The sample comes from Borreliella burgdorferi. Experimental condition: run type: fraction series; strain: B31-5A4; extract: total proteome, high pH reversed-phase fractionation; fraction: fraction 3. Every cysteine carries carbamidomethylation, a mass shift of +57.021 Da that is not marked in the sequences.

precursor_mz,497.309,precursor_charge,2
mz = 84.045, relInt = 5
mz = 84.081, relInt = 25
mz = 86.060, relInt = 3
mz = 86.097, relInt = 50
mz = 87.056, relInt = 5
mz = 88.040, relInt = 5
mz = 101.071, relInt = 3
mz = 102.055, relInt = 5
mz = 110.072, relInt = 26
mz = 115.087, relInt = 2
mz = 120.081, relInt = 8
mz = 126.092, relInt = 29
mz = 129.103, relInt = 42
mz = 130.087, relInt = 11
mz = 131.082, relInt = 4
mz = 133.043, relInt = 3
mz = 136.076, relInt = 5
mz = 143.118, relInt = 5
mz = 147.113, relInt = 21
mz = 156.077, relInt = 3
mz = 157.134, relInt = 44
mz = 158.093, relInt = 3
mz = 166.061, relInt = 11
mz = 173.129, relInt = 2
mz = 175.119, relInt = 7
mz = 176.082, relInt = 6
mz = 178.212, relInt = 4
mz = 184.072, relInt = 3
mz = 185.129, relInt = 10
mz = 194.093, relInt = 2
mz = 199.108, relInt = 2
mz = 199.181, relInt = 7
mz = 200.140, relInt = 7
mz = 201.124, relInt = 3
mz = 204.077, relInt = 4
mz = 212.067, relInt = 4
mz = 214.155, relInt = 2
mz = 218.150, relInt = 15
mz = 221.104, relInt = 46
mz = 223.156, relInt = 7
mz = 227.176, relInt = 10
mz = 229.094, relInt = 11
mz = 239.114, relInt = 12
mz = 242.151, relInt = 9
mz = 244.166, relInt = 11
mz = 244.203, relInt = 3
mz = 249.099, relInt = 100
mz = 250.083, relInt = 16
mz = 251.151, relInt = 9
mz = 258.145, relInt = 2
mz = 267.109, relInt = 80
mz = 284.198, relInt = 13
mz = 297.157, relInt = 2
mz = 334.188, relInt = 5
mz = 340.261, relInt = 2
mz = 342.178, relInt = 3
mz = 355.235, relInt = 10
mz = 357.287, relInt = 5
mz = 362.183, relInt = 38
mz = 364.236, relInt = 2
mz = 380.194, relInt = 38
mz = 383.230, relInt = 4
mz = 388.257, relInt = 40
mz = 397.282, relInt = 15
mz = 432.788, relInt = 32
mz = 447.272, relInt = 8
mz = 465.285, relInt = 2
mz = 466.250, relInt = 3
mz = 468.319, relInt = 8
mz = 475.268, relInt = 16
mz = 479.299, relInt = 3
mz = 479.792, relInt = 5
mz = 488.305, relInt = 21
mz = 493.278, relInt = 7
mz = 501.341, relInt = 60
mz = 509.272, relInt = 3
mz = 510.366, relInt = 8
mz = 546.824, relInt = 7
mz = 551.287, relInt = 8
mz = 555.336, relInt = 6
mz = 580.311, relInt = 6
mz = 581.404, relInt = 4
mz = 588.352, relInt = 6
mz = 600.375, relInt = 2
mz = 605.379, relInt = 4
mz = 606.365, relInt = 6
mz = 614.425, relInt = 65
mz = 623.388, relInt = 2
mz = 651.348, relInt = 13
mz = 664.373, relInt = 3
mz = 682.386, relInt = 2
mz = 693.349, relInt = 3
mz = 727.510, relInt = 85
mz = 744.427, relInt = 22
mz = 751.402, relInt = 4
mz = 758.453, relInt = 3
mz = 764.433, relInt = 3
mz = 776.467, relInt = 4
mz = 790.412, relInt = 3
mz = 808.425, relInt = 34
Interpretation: unidentified
Neutral mass: 992.603 Da